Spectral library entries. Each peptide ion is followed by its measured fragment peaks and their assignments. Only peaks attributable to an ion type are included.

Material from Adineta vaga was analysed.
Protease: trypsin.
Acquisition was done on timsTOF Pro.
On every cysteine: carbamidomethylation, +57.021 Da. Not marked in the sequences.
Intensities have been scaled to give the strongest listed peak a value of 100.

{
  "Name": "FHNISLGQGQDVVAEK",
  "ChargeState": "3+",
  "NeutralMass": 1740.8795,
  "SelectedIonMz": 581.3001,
  "ms2": [[399.179, 63, "b3"], [478.245, 38, "y9-H2O++"], [512.259, 36, "b4"], [545.329, 54, "y5"], [599.295, 77, "b5"], [660.357, 69, "y6"], [694.365, 69, "b6-H2O"], [712.381, 57, "b6"], [769.401, 92, "b7"], [788.417, 36, "y7"], [845.431, 100, "y8"], [897.453, 36, "b8"], [956.461, 31, "y9-NH3"], [1448.717, 29, "b14-H2O"]]
}
P(correct): 99%

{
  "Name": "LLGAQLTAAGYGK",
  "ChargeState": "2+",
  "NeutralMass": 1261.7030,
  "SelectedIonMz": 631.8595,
  "ms2": [[424.221, 15, "y4"], [455.299, 8, "a5"], [483.293, 14, "b5"], [495.255, 18, "y5"], [566.296, 30, "y6"], [575.318, 8, "y12++"], [667.343, 68, "y7"], [780.426, 46, "y8"], [908.485, 30, "y9"], [979.522, 19, "y10"], [1036.543, 100, "y11"]]
}
P(correct): 99%

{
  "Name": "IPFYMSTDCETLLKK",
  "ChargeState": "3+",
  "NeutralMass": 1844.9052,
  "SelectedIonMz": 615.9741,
  "ms2": [[388.295, 14, "y3"], [501.376, 10, "y4"], [578.282, 100, "y14+++"], [602.416, 36, "y5"], [609.980, 10, "prec-H2O+++"], [652.317, 11, "b5"], [731.469, 14, "y6"], [891.501, 24, "y7"], [955.415, 11, "b8"], [1107.583, 8, "y9"], [1325.652, 59, "y11"], [1488.721, 45, "y12"], [1635.776, 37, "y13"], [1732.830, 74, "y14"]]
}
P(correct): 99%

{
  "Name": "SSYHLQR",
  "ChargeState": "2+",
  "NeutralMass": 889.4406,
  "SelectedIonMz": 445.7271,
  "ms2": [[273.135, 3, "internal-YH-CO"], [286.150, 3, "y2-NH3"], [301.128, 3, "internal-YH"], [303.179, 9, "y2"], [388.162, 5, "internal-SYH"], [399.239, 5, "y3-NH3"], [416.262, 54, "y3"], [475.197, 3, "b4"], [501.243, 3, "internal-SYHL"], [536.292, 11, "y4-NH3"], [553.321, 100, "y4"], [560.286, 3, "a5"], [588.273, 5, "b5"], [699.356, 5, "y5-NH3"], [716.382, 54, "y5"], [803.417, 19, "y6"]]
}
P(correct): 99%

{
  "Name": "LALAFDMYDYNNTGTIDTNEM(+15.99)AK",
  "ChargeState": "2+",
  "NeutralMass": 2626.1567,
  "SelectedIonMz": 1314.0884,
  "ms2": [[608.279, 3, "y5"], [631.351, 2, "b6"], [762.386, 3, "b7"], [824.345, 9, "y7"], [925.453, 3, "b8"], [1040.483, 2, "b9"], [1095.498, 5, "y10"], [1196.550, 1, "y11"], [1203.544, 4, "b10"], [1587.696, 1, "y14"], [2258.919, 3, "y19"], [2443.035, 2, "y21"], [2627.166, 100, "prec"]]
}
P(correct): 99%